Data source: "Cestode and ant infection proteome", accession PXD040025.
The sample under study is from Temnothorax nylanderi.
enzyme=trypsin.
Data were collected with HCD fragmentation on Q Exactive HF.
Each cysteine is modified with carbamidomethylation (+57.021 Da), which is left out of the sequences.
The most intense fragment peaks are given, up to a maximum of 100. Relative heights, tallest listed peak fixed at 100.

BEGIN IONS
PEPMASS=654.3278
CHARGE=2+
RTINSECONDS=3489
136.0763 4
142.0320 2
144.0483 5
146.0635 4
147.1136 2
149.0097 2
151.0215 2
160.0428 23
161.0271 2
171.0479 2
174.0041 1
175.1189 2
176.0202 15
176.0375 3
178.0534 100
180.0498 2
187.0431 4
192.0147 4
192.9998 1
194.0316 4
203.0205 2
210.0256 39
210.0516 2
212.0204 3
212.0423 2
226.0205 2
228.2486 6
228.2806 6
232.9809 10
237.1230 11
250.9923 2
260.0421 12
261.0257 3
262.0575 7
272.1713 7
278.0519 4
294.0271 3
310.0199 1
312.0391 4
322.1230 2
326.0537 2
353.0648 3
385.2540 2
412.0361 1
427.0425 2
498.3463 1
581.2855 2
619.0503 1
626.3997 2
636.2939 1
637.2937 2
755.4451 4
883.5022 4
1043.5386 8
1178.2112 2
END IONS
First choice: TYCQEQLLPR
Posterior probability: 90%
Next best: none
PTMs: only the fixed ones; Precursor error: +5.4 ppm; Precursor neutral mass: 1306.641 Da
Labelled peaks: 136.0763 -> imm. Y, 175.1189 -> y1+, 237.1230 -> a2+, 272.1713 -> y2+, 385.2540 -> y3+, 498.3463 -> y4+, 626.3997 -> y5+, 755.4451 -> y6+, 883.5022 -> y7+, 1043.5386 -> y8+